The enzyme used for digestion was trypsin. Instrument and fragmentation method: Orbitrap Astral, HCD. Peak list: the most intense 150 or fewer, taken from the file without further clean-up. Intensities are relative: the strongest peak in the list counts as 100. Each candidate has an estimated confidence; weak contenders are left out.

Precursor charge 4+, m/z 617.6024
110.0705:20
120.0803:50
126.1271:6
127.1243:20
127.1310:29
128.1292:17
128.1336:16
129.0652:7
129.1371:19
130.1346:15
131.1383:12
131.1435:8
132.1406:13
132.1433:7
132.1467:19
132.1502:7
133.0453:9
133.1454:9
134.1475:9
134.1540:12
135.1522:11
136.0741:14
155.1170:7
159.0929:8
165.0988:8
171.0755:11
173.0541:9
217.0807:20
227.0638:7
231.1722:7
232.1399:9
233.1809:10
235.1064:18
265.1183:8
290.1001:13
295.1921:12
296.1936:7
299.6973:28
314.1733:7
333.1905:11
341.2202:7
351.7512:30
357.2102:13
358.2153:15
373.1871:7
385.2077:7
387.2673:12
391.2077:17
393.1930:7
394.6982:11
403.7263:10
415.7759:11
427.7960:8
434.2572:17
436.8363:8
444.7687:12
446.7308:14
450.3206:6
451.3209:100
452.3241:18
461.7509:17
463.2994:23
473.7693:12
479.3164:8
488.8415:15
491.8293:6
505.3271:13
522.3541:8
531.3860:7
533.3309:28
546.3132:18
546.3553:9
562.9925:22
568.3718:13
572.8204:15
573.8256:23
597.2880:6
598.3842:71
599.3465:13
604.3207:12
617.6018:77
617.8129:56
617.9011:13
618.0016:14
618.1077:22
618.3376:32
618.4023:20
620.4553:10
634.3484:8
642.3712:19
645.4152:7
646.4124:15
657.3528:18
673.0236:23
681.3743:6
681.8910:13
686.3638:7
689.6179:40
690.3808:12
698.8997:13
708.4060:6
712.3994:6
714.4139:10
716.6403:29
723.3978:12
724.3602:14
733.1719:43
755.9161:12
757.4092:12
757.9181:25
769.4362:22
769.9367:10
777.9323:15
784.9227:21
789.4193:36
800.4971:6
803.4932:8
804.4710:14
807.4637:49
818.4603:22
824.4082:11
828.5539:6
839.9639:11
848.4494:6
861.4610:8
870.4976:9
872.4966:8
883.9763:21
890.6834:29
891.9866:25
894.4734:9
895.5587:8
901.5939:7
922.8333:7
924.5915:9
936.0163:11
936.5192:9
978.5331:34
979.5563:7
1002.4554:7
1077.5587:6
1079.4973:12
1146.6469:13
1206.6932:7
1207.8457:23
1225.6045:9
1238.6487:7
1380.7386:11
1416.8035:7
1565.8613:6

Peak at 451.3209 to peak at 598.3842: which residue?
The two peaks differ by 147.0633; this matches phenylalanine (F), residue mass 147.0684.

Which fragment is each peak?
451.3209	y1
598.3842	y2
299.6973	y2^2
357.2102	y3^2
434.2572	b1
533.3309	b2
646.4124	b3
1146.6469	b7
698.8997	b9^2
777.9323	b11^2
1416.8035	y10-H2O
690.3808	b9-NH3^2
818.4603	b12-H2O^2
505.3271	a2
617.6018	prec^4
341.2202	int. QVL
373.1871	int. VIC[+57.0215]
463.2994	int. VLHL
110.0705	Imm-H
120.0803	Imm-F
126.1271	reporter ion
127.1243	reporter ion
127.1310	reporter ion
128.1292	reporter ion
128.1336	reporter ion
129.1371	reporter ion
130.1346	reporter ion
131.1383	reporter ion
131.1435	reporter ion
132.1406	reporter ion
132.1433	reporter ion
132.1467	reporter ion
132.1502	reporter ion
133.1454	reporter ion
134.1475	reporter ion
134.1540	reporter ion
135.1522	reporter ion
452.3241	y1 13C

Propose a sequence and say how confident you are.
- [+304.2071]-EVIC[+57.0215]QVLHLGTVTDFK[+304.2071] [very high]

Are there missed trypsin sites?
No, none.

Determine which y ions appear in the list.
y1, y2 and y3.

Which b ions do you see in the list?
b1, b2, b3, b7, b9 and b11.

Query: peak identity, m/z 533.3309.
m/z 533.3309 is b2: the first 2 residues (EV), charge 1+.